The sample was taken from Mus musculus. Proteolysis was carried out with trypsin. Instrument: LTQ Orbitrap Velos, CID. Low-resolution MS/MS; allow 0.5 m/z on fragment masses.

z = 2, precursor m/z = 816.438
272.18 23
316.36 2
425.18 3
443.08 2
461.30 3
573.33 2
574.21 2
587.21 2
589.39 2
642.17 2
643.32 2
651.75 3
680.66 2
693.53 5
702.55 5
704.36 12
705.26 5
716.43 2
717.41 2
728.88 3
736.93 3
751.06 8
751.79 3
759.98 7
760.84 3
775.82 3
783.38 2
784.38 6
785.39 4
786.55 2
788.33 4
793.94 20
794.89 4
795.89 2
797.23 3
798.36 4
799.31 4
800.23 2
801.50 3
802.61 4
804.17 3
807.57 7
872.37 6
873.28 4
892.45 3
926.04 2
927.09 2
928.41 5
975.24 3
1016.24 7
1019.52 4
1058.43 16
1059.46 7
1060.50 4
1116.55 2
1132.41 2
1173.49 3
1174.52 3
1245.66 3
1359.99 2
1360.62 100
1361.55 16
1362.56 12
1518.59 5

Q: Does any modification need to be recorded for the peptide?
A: Reportable modification: yes; a TMT 6/10/11-plex tag on the N-terminus.

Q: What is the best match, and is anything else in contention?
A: {"(tmt)-GSAASTWELLDPR": 0.98}

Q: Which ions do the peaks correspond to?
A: 272.18 -> y2+, 704.36 -> b6+, 705.26 -> b6+ M+1, 807.57 -> prec-H2O++, 872.37 -> b7-H2O+, 873.28 -> b7-H2O+ M+1, 928.41 -> y7+, 1019.52 -> b8+, 1116.55 -> y9+, 1245.66 -> b10+, 1360.62 -> b11+, 1361.55 -> b11+ M+1

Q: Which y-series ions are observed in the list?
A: y2, y7 and y9.